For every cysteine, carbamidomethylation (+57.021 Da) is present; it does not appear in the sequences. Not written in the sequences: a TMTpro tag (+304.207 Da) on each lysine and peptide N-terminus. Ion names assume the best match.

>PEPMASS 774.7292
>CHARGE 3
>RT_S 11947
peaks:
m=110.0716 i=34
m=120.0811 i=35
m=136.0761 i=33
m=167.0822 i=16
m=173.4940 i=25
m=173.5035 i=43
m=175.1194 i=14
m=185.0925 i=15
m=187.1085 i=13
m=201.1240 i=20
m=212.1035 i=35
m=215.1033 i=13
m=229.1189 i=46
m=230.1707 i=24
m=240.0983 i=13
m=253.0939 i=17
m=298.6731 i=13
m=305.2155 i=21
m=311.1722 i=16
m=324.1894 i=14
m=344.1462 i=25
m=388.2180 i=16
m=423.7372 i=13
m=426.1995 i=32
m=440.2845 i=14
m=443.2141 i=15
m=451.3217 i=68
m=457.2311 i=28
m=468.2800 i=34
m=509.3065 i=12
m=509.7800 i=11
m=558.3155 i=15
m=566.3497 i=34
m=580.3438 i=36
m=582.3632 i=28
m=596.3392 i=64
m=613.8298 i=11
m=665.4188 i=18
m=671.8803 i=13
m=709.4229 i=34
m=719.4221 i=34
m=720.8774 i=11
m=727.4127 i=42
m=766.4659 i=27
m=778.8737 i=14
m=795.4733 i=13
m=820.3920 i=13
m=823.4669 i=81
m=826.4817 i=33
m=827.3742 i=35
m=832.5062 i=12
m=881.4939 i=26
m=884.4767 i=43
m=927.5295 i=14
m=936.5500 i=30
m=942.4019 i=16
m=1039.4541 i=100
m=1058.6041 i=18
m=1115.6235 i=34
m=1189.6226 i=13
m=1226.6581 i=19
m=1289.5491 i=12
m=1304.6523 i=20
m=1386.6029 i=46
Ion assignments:
y1 +K: 451.3217
y2 +D: 566.3497
y3 +V: 665.4188
y4 +T: 766.4659
y5 +D: 881.4939
y6(2+) +H: 509.7800
b2 +GF: 509.3065
b3 +A: 580.3438
b4 +F: 727.4127
b5 +V: 826.4817
b6 +T: 927.5295
b8 +FD: 1189.6226
b9 +D: 1304.6523
b11(2+) +HD: 778.8737
b12-H2O(2+): 820.3920
immonium H: 110.0716
immonium F: 120.0811
tag ion: 305.2155
Putative peptide: GFAFVTFDDHDTVDK (prob. 90%)
Modifications: only the fixed ones | Chemical formula: C94[13C]14H158N20[15N]4O32 | Mass error: -7.2 ppm | Bonds covered: 12 of 14 | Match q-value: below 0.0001 | Order taken from the database: G1-F2, F7-D8
Probably mixed in: YQLNLPSYPDTECVYR (3+, m/z 774.72): y1 175.1194, b2 596.3392, b3 709.4229, b4 823.4669, y6 827.3742, b5 936.5500, y7 942.4019, y8 1039.4541, y10 1289.5491, y11 1386.6029

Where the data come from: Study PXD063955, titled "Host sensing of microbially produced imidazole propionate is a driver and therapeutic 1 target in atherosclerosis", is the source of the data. Taxonomy: Mus musculus. Digested with trypsin. Mass spectrometer: Orbitrap Fusion. Fragmentation method: HCD.